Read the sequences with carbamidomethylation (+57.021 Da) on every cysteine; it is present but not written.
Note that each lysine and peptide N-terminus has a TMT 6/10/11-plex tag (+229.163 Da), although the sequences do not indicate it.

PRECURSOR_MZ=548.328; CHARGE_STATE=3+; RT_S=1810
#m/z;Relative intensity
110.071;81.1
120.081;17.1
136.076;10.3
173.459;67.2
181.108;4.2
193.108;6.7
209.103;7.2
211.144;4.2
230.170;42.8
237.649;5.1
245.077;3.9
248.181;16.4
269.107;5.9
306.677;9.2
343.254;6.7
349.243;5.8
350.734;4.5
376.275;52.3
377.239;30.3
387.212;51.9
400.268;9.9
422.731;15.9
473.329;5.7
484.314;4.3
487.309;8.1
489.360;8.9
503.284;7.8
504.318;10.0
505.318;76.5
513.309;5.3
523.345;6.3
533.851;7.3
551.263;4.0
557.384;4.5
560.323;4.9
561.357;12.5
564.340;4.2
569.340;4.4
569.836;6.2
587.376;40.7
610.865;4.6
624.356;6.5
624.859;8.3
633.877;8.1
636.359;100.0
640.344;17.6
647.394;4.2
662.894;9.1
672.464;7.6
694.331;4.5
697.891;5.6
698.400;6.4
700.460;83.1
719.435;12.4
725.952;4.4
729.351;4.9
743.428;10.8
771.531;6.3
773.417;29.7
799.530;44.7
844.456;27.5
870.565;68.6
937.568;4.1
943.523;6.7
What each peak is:
- 376.275: y1 +K
- 505.318: y2 +E
- 636.359: y3 +M
- 773.417: y4 +H
- 387.212: y4 2+
- 844.456: y5 +A
- 422.731: y5 2+
- 943.523: y6 +V
- 633.877: y9 2+ +PLL
- 377.239: b1 +F
- 587.376: b3 +PL
- 700.460: b4 +L
- 799.530: b5 +V
- 870.565: b6 +A
- 504.318: b7 2+ +H
- 569.836: b8 2+ +M
- 487.309: y2-H2O
- 349.243: a1
- 672.464: a4
- 771.531: a5
- 181.108: int. AH-CO
- 209.103: int. AH
- 211.144: int. PL
- 269.107: int. HM
- 110.071: Imm-H
- 120.081: Imm-F
- 230.170: whole tag
Rank 1: FPLLVAHMEK - 99%
Chemical formula: C72[13C]8H129N15[15N]2O17S | Monoisotopic mass: 1641.9682 Da | Backbone bonds with an ion: 8 of 9 | Neutral mass: 1641.962 Da

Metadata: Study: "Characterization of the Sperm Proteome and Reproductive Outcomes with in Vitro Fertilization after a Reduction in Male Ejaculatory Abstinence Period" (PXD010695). The analysed material came from Homo sapiens. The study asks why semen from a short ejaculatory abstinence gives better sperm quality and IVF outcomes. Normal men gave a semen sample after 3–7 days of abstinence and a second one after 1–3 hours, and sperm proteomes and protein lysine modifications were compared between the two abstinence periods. Experimental condition: material: sperm from semen; clinical group: normal. Proteolysis was carried out with trypsin. Data were collected with HCD fragmentation on Orbitrap Fusion.